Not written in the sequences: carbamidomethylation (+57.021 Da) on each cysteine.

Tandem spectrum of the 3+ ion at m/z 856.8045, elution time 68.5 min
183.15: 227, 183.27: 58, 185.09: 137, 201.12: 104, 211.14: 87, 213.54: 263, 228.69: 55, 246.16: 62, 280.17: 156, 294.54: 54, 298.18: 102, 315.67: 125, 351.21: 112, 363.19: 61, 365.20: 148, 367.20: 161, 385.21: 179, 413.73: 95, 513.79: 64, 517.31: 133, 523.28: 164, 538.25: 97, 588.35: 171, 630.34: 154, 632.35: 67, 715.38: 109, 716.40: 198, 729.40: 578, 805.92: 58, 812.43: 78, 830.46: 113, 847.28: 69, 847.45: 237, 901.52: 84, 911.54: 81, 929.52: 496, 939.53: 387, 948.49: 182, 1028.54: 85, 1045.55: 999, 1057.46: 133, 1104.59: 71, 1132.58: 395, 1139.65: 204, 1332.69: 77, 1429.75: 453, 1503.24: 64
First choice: SLPPHQK(ac)VPLPSLSPTMQAGTIAR (99%)
Modified residues: acetylation on K7
Error: +0.9 ppm
Bonds covered: 15 of 23
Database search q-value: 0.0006
Taxon: Homo sapiens
Neutral mass: 2567.392 Da
Specificity: one end was not made by the enzyme
Peak assignments: 1045.55 y10, 729.40 internal-PPHQK(ac)V, 929.52 b8, 1429.75 y14, 1132.58 y11, 847.45 y8, 183.15 internal-LP-CO, 1139.65 b10, 716.40 y7, 948.49 y9, 385.21 internal-PSLS, 588.35 y6, 523.28 y10^2+, 280.17 b3-H2O, 630.34 internal-PPHQK(ac), 185.09 internal-PS, 517.31 y5, 830.46 b7, 715.38 y14^2+, 201.12 b2, 298.18 b3, 211.14 internal-LP, 1028.54 y10-NH3, 812.43 b7-H2O, 1332.69 y13, 632.35 internal-PHQK(ac)V, 513.79 b9^2+, 246.16 y2

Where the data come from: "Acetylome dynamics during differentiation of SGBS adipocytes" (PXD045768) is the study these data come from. Taxonomy: Homo sapiens. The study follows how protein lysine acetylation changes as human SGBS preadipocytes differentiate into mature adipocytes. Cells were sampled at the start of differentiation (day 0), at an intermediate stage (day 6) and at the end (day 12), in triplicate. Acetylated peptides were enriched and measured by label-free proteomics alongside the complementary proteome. Experimental condition: strain: SGBS; material: differentiating adipocytes (cells); treatment: adipogenic differentiation; extract: acetyl-lysine immunoaffinity enriched peptides. The digesting enzyme was trypsin. Acquisition instrument: Q Exactive HF.